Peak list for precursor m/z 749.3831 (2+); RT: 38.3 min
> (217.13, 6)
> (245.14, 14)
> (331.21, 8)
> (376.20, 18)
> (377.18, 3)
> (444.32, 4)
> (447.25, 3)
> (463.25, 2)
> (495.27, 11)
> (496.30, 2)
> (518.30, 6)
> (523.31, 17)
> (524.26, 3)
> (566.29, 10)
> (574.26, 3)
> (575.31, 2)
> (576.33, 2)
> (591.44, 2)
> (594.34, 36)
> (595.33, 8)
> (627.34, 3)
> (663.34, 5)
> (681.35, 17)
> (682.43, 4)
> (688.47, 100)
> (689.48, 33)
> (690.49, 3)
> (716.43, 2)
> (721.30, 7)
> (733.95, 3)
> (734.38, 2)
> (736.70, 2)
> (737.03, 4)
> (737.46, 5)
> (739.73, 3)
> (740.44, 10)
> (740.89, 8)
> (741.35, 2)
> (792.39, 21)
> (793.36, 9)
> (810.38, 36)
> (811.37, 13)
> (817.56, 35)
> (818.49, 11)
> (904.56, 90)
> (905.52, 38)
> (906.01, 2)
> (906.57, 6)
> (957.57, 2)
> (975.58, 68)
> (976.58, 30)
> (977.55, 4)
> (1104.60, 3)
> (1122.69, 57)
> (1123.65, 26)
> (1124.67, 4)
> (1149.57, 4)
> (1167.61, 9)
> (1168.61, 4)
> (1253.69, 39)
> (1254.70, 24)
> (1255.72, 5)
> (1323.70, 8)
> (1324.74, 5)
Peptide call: PFMFASEPFLGVR
How sure: 99%
Modified residues: none | Error: +2.0 ppm | Explained intensity: 91% | Backbone bonds with an ion: 10 of 12 | Taxon: Bifidobacterium longum | Observed mass: 1496.752 Da
Identified fragments:
> (217.13, 6) = a(2)
> (245.14, 14) = b(2)
> (331.21, 8) = y(3)
> (376.20, 18) = b(3)
> (377.18, 3) = b(3) iso1
> (444.32, 4) = y(4)
> (447.25, 3) = unknown
> (463.25, 2) = unknown
> (495.27, 11) = a(4)
> (496.30, 2) = unknown
> (518.30, 6) = unknown
> (523.31, 17) = b(4)
> (524.26, 3) = b(4) iso1
> (566.29, 10) = a(5)
> (574.26, 3) = unknown
> (575.31, 2) = unknown
> (576.33, 2) = unknown
> (591.44, 2) = y(5)
> (594.34, 36) = b(5)
> (595.33, 8) = b(5) iso1
> (627.34, 3) = y(11)++
> (663.34, 5) = b(6)-H2O
> (681.35, 17) = b(6)
> (682.43, 4) = b(6) iso1
> (688.47, 100) = y(6)
> (689.48, 33) = y(6) iso1
> (690.49, 3) = unknown
> (716.43, 2) = unknown
> (721.30, 7) = unknown
> (733.95, 3) = unknown
> (734.38, 2) = unknown
> (736.70, 2) = unknown
> (737.03, 4) = unknown
> (737.46, 5) = unknown
> (739.73, 3) = unknown
> (740.44, 10) = precursor-H2O++
> (740.89, 8) = unknown
> (741.35, 2) = unknown
> (792.39, 21) = b(7)-H2O
> (793.36, 9) = b(7)-H2O iso1
> (810.38, 36) = b(7)
> (811.37, 13) = b(7) iso1
> (817.56, 35) = y(7)
> (818.49, 11) = y(7) iso1
> (904.56, 90) = y(8)
> (905.52, 38) = y(8) iso1
> (906.01, 2) = unknown
> (906.57, 6) = unknown
> (957.57, 2) = y(9)-H2O
> (975.58, 68) = y(9)
> (976.58, 30) = y(9) iso1
> (977.55, 4) = unknown
> (1104.60, 3) = y(10)-H2O
> (1122.69, 57) = y(10)
> (1123.65, 26) = y(10) iso1
> (1124.67, 4) = unknown
> (1149.57, 4) = b(10)-H2O
> (1167.61, 9) = b(10)
> (1168.61, 4) = b(10) iso1
> (1253.69, 39) = y(11)
> (1254.70, 24) = y(11) iso1
> (1255.72, 5) = unknown
> (1323.70, 8) = b(12)
> (1324.74, 5) = b(12) iso1

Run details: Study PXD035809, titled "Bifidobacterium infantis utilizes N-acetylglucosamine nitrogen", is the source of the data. The study's record names Bifidobacterium longum subsp. infantis and Bifidobacterium longum subsp. infantis ATCC 15697 = JCM 1222 = DSM 20088. Recorded for this sample: strain: ATCC 15697 (UMA 272); material: cells; medium: modified MRS with L-cysteine 0.03% only; time: mid-exponential phase. Enzyme used for proteolysis: trypsin. Instrument: Orbitrap Fusion. Fragment tolerance: 0.5 m/z.